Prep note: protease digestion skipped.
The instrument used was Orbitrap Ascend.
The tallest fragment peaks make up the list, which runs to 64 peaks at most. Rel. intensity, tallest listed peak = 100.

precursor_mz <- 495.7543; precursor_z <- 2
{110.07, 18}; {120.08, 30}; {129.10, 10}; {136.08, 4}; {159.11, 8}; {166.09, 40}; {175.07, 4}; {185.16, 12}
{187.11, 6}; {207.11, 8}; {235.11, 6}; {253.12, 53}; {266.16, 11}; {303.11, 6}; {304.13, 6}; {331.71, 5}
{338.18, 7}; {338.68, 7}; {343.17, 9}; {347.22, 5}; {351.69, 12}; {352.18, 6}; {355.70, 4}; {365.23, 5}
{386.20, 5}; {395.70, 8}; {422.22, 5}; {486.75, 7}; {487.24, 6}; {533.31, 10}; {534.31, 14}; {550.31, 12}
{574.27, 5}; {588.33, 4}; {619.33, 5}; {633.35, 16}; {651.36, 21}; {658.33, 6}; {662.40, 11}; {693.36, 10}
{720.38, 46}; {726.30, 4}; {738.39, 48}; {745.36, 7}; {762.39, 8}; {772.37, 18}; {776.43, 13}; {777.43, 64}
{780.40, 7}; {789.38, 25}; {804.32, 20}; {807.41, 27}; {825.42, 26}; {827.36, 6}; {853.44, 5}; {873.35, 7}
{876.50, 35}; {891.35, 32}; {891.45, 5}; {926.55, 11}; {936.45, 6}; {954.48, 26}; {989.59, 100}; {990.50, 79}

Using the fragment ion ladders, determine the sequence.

With m/z 495.7543 and charge 2+, the precursor has a neutral mass of 989.494 Da.

y-ion ladder, read starting at the C-terminus, from H2O plus a proton (19.018):
y1 166.09: +147.07 = F
y2 253.12: +87.03 = S
y(n) 853.44: +600.32 = an unassigned stretch
The whole peptide (MH+) lies 137.06 above the last y ion, matching H

The b series goes from the N-terminus, and its starting value is a proton (1.007):
b2 266.16: +265.15 = a gap consistent with H + K
b3 365.23: +99.07 = V
b5 550.31: +185.08 = a gap consistent with A + N, or G + Q
b6 651.36: +101.05 = T
b7 738.39: +87.03 = S
b8 825.42: +87.03 = S
From the final b ion to the full peptide (MH+, water subtracted): 147.07 = F

Across the two ladders, b 266.16 to the complement of y 853.44: 128.09 = K

What the steps support is HKV[185.08]TSSF; they leave the rest open.

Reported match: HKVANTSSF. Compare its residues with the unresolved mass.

Gap 185.08 -> AN (185.080)
Its calculated mass is 989.493 Da, and the precursor gives 989.494.

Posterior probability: 0.99
Annotation: 990.50 [prec+], 253.12 [y2+], 738.39 [b7+], 720.38 [b7-H2O+], 166.09 [y1+], 120.08 [imm(F)], 807.41 [b8-H2O+], 825.42 [b8+], 651.36 [b6+], 110.07 [imm(H)], 633.35 [b6-H2O+], 550.31 [b5+], 266.16 [b2+], 486.75 [prec-H2O++], 235.11 [y2-H2O+], 487.24 [prec-NH3++], 347.22 [b3-H2O+], 386.20 [internal VANT], 365.23 [b3+], 853.44 [y8+]